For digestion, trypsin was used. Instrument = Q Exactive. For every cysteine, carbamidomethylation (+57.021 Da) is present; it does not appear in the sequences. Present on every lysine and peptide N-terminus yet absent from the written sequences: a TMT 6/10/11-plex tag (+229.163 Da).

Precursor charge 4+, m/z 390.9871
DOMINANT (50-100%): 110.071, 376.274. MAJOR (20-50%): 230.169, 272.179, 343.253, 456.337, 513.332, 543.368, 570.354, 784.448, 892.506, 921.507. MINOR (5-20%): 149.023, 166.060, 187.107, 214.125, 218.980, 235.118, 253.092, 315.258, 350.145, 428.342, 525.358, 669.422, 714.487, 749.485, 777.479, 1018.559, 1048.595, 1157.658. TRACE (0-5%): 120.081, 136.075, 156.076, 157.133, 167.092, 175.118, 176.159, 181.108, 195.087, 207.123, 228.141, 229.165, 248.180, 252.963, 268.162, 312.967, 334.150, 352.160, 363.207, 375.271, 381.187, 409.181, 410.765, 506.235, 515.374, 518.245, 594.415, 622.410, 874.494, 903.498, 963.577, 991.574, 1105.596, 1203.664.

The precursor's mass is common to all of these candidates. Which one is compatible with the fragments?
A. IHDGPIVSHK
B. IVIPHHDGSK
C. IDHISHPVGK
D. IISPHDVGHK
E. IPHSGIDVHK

D. Matched b and y ion counts: 4 for A, 2 for B, 2 for C, 15 for D and 4 for E.

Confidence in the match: near certain
Ion assignments: 110.071 immonium H | 167.092 int(GH-CO) | 195.087 int(GH) | 207.123 int(PH-CO) | 230.169 cleaved tag | 235.118 int(PH) | 253.092 int(HD) | 315.258 a1 | 343.253 b1 | 350.145 int(PHD) | 352.160 int(HDV) | 376.274 y1 | 409.181 int(HDVG) | 428.342 a2 | 456.337 b2 | 506.235 int(PHDVG) | 513.332 y2 | 515.374 a3 | 525.358 b3-H2O | 543.368 b3 | 570.354 y3 | 622.410 b4-H2O | 669.422 y4 | 749.485 a5 | 777.479 b5 | 784.448 y5 | 874.494 b6-H2O | 892.506 b6 | 903.498 y6-H2O | 921.507 y6 | 963.577 a7 | 991.574 b7 | 1018.559 y7 | 1048.595 b8 | 1105.596 y8